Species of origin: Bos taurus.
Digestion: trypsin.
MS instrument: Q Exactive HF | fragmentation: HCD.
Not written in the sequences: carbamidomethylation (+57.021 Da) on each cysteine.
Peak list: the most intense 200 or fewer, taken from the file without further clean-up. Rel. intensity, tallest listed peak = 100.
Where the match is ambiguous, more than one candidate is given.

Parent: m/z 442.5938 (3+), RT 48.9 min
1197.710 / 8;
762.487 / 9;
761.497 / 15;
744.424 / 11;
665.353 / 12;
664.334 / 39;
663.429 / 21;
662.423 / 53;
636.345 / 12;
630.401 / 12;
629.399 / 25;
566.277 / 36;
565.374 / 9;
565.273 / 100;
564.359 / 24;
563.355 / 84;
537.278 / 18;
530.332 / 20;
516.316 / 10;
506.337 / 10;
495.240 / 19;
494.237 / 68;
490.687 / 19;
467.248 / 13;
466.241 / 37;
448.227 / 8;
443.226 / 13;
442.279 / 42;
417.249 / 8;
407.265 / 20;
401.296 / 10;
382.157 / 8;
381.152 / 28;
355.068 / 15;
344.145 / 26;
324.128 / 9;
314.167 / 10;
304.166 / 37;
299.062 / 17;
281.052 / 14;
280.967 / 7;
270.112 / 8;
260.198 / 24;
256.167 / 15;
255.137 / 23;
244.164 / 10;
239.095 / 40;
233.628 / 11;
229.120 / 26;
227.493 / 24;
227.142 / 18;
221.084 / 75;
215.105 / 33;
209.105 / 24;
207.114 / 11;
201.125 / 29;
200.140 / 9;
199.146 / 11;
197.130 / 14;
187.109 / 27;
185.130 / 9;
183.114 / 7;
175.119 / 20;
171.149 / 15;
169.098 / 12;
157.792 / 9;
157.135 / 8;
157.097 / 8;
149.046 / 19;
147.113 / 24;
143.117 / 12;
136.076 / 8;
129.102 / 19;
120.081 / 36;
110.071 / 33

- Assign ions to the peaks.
  m/z 110.071: H immonium
m/z 120.081: F immonium
m/z 129.102: y_1-H2O
m/z 147.113: y_1
m/z 209.105: b_2
m/z 256.167: internal-VVG
m/z 260.198: y_2
m/z 304.166: internal-GVF
m/z 324.128: b_3
m/z 381.152: b_4
m/z 382.157: b_4 isotope
m/z 407.265: y_3
m/z 417.249: internal-GVFL
m/z 466.241: a_5
m/z 467.248: a_5 isotope
m/z 494.237: b_5
m/z 495.240: b_5 isotope
m/z 506.337: y_4
m/z 537.278: a_6
m/z 563.355: y_5
m/z 564.359: y_5 isotope
m/z 565.273: b_6
m/z 566.277: b_6 isotope
m/z 636.345: a_7
m/z 662.423: y_6
m/z 663.429: y_6 isotope
m/z 664.334: b_7
m/z 761.497: y_7

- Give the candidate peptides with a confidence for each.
  HADGIAVVGVFLK
Confidence: very high
Competing matches: -

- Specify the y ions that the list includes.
  y1, y2, y3, y4, y5, y6 and y7.

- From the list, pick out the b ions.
  b2, b3, b4, b5, b6 and b7.